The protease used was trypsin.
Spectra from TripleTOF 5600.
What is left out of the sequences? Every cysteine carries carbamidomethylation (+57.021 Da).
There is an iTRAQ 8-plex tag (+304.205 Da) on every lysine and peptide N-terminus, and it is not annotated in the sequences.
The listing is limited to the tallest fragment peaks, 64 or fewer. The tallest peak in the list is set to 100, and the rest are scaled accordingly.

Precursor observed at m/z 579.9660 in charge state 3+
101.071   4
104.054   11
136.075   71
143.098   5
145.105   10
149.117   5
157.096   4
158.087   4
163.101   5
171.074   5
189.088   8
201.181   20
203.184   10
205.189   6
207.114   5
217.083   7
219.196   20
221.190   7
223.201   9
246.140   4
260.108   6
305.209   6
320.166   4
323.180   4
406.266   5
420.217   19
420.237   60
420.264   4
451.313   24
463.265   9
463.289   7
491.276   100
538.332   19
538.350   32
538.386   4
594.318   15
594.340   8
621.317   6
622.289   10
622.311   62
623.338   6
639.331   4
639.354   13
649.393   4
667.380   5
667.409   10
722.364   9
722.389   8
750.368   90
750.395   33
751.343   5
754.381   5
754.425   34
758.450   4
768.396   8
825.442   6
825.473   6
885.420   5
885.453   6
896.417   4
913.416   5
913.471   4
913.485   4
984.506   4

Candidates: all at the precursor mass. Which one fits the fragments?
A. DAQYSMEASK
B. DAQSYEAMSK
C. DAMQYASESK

(C)
Looking at matched b and y ions, we get 4 for A, 4 for B and 9 for C.

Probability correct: 99%
Peaks accounted for: 451.313 y1, 538.350 y2, 667.380 y3, 754.425 y4, 825.473 y5, 420.237 b1, 491.276 b2, 622.311 b3, 750.368 b4, 913.416 b5, 649.393 y3-H2O, 896.417 b5-NH3, 463.289 a2, 594.318 a3, 101.071 immonium Q, 104.054 immonium M, 136.075 immonium Y, 305.209 tag ion